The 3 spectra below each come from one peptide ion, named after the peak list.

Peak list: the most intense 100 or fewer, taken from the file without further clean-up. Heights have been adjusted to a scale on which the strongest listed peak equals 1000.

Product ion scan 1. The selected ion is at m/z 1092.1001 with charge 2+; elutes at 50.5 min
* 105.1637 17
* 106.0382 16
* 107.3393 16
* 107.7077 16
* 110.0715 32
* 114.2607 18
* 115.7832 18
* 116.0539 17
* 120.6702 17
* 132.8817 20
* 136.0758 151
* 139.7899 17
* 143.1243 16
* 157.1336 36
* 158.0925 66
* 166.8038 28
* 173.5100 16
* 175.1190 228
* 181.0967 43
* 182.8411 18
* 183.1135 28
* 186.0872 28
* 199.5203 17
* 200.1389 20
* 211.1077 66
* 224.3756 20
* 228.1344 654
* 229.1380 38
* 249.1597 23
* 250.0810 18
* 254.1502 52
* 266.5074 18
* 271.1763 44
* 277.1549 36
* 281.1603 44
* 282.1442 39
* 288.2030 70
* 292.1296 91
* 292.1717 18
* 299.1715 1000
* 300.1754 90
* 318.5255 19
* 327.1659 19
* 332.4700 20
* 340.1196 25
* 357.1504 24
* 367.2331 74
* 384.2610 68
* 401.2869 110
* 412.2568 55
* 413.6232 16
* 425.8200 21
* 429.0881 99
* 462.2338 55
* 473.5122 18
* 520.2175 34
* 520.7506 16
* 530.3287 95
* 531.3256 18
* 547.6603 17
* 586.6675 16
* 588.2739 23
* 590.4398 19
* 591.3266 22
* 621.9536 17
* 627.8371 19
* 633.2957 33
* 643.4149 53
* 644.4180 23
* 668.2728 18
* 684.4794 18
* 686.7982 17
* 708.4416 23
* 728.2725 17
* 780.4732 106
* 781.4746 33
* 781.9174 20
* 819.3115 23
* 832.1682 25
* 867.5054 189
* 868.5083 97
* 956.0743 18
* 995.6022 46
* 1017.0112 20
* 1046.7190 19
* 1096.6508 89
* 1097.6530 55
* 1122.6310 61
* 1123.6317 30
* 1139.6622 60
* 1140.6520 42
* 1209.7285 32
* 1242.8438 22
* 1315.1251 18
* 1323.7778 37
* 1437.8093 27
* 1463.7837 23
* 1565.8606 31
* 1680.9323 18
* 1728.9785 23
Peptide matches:
  [+43.0058]-LNAIYQNNLTKSHIEIIR	90%
  LNAIYQNNLTK[+43.0058]SHIEIIR	5%
The peaks do not settle the modification site.
Elemental formula: C96H159N29O29
Monoisotopic mass: 2182.1859 Da
Bond coverage: 13 of 17
Protein: Glutathione reductase, mitochondrial (GSR, P00390)
Residues: 154-171
Stretches of unproven order: L1-Y5
Assignments for the leading candidate:
175.1190: y1
288.2030: y2
401.2869: y3
530.3287: y4
643.4149: y5
780.4732: y6
867.5054: y7
995.6022: y8
1096.6508: y9
1209.7285: y10
1323.7778: y11
1437.8093: y12
1565.8606: y13
158.0925: y1-NH3
271.1763: y2-NH3
384.2610: y3-NH3
299.1715: int NAI
357.1504: int QNN
462.2338: int NAIY
520.2175: int YQNN
110.0715: H immonium
136.0758: Y immonium
300.1754: int NAI iso1
644.4180: y5 iso1
781.4746: y6 iso1
868.5083: y7 iso1
1097.6530: y9 iso1

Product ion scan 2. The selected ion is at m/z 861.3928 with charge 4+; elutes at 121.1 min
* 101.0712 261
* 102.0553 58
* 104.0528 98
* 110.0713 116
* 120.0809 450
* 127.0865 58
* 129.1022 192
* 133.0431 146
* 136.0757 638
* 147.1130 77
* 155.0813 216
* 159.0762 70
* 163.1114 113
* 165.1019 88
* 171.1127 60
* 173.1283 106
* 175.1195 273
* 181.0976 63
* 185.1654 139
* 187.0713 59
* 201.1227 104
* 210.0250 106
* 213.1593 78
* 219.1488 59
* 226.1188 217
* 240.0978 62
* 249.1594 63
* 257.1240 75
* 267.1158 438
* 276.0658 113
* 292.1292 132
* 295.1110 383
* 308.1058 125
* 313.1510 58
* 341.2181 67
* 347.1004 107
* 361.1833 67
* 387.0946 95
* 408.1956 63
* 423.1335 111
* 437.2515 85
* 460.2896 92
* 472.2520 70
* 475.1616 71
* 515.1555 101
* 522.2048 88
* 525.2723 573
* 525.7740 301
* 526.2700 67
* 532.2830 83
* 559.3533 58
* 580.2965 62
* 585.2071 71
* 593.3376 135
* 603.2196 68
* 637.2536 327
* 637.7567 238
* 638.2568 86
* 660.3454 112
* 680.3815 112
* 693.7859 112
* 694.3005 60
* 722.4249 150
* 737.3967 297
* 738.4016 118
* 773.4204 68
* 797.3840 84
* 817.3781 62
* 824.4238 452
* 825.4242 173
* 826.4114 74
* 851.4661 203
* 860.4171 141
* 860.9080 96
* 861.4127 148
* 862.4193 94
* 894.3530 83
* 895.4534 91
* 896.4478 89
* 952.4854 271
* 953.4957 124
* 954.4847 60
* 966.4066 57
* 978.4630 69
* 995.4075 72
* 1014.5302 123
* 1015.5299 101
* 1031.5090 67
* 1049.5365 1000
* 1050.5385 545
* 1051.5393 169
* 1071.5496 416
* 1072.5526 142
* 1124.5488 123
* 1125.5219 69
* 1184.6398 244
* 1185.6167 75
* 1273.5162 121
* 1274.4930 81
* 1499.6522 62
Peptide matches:
  FC[+57.0215]DVKDETYDLLYQQC[+57.0215]DAQPGASGSGVYVR via the M+1 peak	90%
Elemental formula: C148H221N39O52S2
Monoisotopic mass: 3440.5289 Da
Bond coverage: 17 of 29
Protein: Serine protease 23 (PRSS23, O95084)
Residues: 294-323
Stretches of unproven order: F1-C2, K5-E7, Y9-D10, Y13-Q19, G26-V27, Y28-V29
Assignments:
175.1195: y1
437.2515: y3
593.3376: y5
680.3815: y6
737.3967: y7
824.4238: y8
895.4534: y9
952.4854: y10
1049.5365: y11
525.2723: y11²⁺
308.1058: b2
423.1335: b3
522.2048: b4
894.3530: b7
995.4075: b8
1273.5162: b10
637.2536: b10²⁺
693.7859: b11²⁺
1499.6522: b12
1031.5090: y11-H2O
580.2965: y12-H2O²⁺
817.3781: y16-H2O²⁺
127.0865: int PG-CO
155.0813: int PG
159.0762: int AS
187.0713: int DA
226.1188: int QP
257.1240: int QQ
276.0658: int C[+57.0215]D
292.1292: int YQ
313.1510: int PGAS
347.1004: int C[+57.0215]DA
475.1616: int QC[+57.0215]DA
101.0712: Q immonium
102.0553: E immonium
120.0809: F immonium
133.0431: C(cam) immonium
136.0757: Y immonium
525.7740: y11²⁺ iso1
637.7567: b10²⁺ iso1
638.2568: b10²⁺ iso2
738.4016: y7 iso1
825.4242: y8 iso1
953.4957: y10 iso1
1050.5385: y11 iso1
1051.5393: y11 iso2

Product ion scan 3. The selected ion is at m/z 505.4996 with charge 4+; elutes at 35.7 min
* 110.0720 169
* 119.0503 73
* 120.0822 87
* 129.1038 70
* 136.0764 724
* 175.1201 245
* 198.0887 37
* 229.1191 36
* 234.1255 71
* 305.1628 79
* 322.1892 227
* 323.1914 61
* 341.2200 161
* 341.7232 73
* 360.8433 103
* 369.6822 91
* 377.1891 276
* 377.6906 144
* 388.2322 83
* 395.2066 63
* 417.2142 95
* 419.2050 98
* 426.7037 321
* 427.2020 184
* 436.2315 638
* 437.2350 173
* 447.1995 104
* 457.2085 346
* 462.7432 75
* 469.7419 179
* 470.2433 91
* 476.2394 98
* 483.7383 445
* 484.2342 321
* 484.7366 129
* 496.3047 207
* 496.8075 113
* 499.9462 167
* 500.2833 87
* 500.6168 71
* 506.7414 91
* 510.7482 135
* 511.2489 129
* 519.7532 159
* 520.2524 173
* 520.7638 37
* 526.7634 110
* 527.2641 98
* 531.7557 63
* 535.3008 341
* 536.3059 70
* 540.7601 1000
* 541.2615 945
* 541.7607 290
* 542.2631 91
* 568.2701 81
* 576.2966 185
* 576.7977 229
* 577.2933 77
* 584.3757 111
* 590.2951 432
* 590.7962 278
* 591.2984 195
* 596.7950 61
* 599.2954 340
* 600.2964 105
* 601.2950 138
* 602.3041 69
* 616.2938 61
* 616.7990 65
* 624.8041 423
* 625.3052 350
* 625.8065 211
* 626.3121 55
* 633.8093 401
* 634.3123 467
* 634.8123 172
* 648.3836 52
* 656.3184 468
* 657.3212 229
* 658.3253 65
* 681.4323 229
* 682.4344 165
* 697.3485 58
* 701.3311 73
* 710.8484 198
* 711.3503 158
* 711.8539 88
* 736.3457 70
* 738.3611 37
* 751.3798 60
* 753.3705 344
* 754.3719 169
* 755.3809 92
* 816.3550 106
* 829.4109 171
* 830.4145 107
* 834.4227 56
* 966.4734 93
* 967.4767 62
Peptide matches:
  LDTRDVEHNVSPGYNFR	99%
Elemental formula: C87H131N27O29
Monoisotopic mass: 2017.9606 Da
Bond coverage: 12 of 16
Protein: P2X purinoceptor 4 (P2RX4, Q99571)
Residues: 279-295
Stretches of unproven order: L1-D2, T3-D5, V6-E7
Assignments:
175.1201: y1
322.1892: y2
436.2315: y3
599.2954: y4
656.3184: y5
753.3705: y6
377.1891: y6²⁺
229.1191: b2
601.2950: b5
829.4109: b7
966.4734: b8
483.7383: b8²⁺
540.7601: b9²⁺
360.8433: b9³⁺
590.2951: b10²⁺
633.8093: b11²⁺
710.8484: b13²⁺
305.1628: y2-NH3
419.2050: y3-NH3
736.3457: y6-NH3
701.3311: y12-NH3²⁺
531.7557: b9-H2O²⁺
624.8041: b11-H2O²⁺
110.0720: H immonium
120.0822: F immonium
136.0764: Y immonium
323.1914: y2 iso1
377.6906: y6²⁺ iso1
437.2350: y3 iso1
541.2615: b9²⁺ iso1
541.7607: b9²⁺ iso2
542.2631: b9²⁺ iso3
590.7962: b10²⁺ iso1
591.2984: b10²⁺ iso2
600.2964: y4 iso1
602.3041: b5 iso1
625.3052: b11-H2O²⁺ iso1
625.8065: b11-H2O²⁺ iso2
626.3121: b11-H2O²⁺ iso3
634.3123: b11²⁺ iso1
634.8123: b11²⁺ iso2
657.3212: y5 iso1
658.3253: y5 iso2
711.3503: b13²⁺ iso1
711.8539: b13²⁺ iso2
754.3719: y6 iso1
755.3809: y6 iso2
830.4145: b7 iso1
967.4767: b8 iso1

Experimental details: The sample analysed here came from Homo sapiens. Digested with trypsin. Fragmented using HCD.